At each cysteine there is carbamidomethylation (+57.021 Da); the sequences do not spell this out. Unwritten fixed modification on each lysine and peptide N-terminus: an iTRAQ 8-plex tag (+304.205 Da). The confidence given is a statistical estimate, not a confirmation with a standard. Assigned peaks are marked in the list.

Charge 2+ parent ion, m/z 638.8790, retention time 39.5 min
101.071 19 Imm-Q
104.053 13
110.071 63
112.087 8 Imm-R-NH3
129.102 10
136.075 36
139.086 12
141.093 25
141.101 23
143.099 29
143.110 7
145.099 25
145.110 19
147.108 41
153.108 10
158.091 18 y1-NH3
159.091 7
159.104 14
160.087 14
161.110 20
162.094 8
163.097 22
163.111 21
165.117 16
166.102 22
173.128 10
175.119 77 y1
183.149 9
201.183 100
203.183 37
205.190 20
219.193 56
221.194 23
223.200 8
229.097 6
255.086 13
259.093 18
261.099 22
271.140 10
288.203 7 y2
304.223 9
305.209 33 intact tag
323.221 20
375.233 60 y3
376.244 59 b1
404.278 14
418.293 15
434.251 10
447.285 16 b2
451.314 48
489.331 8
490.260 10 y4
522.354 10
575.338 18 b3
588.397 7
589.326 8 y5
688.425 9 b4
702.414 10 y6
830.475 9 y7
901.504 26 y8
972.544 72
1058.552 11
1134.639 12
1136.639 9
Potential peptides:
1. AAQLVDSIR, 0.99
Chemical formula: C48[13C]7H97N16[15N]O17; Calculated monoisotopic mass: 1275.7454 Da; Error: -1.5 ppm; Matched intensity: 27%

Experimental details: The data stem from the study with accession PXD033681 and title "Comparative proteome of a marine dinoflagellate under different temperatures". Sample source (organism): Prorocentrum donghaiense. Experimental condition: material: cells; medium: K medium in filtered seawater (30 psu); itraq mix: 19, 22, 25 and 28 °C, two biological replicates each. The proteins were cleaved with trypsin. Acquired on Q Exactive with HCD.